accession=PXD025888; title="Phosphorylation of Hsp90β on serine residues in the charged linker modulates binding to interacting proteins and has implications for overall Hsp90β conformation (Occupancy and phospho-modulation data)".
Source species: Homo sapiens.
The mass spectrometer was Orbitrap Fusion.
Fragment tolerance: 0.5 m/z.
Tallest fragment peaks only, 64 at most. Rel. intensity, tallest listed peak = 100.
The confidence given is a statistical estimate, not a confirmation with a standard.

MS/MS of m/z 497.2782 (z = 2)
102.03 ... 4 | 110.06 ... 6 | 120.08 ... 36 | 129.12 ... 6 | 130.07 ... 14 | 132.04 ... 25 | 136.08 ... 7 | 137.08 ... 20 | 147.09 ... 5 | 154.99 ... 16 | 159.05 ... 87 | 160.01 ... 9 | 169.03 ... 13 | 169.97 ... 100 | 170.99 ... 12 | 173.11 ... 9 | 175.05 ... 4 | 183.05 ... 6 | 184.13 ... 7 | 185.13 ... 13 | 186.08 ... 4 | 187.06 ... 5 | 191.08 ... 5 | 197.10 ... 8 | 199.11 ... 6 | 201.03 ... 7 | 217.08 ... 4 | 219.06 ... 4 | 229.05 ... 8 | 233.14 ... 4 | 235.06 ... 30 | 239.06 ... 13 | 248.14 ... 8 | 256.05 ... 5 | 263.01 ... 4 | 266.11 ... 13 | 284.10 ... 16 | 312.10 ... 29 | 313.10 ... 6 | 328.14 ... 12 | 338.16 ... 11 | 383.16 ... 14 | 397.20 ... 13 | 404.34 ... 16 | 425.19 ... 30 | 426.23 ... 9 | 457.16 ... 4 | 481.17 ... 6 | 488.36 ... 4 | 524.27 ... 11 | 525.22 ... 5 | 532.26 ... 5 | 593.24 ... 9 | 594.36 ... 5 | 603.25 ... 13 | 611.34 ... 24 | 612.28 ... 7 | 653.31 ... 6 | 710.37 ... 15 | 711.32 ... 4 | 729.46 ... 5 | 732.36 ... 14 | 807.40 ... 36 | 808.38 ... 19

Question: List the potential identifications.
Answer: WPVDLVEK(+8), 99%

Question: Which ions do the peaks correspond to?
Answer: 137.08: y1-H2O, 154.99: y1, 256.05: a2, 266.11: b2-H2O or y2-H2O, 284.10: b2 or y2, 383.16: y3 or b3, 404.34: y7²⁺, 488.36: precursor-H2O²⁺, 593.24: b5-H2O, 611.34: y5, 612.28: y5 M+1, 710.37: y6 or b6, 807.40: y7, 808.38: y7 M+1